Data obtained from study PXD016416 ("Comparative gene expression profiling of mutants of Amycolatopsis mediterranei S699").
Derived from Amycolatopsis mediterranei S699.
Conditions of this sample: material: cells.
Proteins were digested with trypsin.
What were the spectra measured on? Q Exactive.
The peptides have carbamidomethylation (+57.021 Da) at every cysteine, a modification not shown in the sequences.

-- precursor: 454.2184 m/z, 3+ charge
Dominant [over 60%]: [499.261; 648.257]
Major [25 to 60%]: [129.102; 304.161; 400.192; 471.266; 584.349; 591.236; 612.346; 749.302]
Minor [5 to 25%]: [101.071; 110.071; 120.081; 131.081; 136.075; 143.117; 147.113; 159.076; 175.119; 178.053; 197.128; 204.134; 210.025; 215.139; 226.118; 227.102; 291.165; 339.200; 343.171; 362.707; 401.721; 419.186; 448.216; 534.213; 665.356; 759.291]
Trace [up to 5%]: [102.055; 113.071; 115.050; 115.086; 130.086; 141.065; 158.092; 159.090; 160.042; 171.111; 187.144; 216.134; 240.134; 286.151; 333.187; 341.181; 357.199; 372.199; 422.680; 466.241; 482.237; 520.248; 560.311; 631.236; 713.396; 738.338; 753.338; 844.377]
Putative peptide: RGEGVLTGGDDER (99%)
Protein match: Fumarate hydratase class I (RAM_13045, A0A9R0U7W5)
Position in protein: 118-130
Taxon: Amycolatopsis mediterranei
Measured neutral mass: 1359.633 Da
Residues whose order the peaks leave open: R1-E3
Peaks accounted for: 102.055 (E immonium), 115.050 (int(GG)), 131.081 (int(TG-CO)), 141.065 (int(TG-H2O)), 158.092 (y(1)-NH3), 159.076 (int(TG)), 175.119 (y(1)), 187.144 (int(LT-CO)), 197.128 (int(LT-H2O)), 215.139 (int(LT)), 286.151 (y(2)-H2O), 304.161 (y(2)), 343.171 (b(3)), 357.199 (b(7)++), 372.199 (a(4)), 400.192 (b(4)), 419.186 (y(3)), 448.216 (p-H2O+++), 471.266 (a(5)), 482.237 (b(5)-NH3), 499.261 (b(5)), 520.248 (b(11)-H2O++), 534.213 (y(4)), 584.349 (a(6)), 591.236 (y(5)), 612.346 (b(6)), 631.236 (y(6)-NH3), 648.257 (y(6)), 713.396 (b(7)), 749.302 (y(7)), 844.377 (y(8)-H2O)